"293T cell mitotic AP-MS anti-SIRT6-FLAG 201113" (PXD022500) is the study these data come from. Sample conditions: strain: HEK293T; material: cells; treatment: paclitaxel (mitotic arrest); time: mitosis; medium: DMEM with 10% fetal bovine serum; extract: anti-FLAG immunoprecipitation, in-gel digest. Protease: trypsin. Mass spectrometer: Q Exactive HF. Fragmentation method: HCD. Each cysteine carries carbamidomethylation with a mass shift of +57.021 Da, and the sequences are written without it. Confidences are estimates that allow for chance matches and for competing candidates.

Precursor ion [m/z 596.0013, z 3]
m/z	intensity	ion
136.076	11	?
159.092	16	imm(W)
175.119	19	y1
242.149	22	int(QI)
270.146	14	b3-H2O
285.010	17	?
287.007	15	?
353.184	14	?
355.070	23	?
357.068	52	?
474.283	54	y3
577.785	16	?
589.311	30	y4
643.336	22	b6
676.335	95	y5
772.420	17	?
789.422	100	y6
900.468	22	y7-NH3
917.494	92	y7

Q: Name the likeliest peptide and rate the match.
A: LSSVQQILQLSDLWR
Probability correct: 0.99

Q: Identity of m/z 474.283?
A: The identity of the m/z 474.283 peak is y3: the last 3 residues (LWR), charge 1+.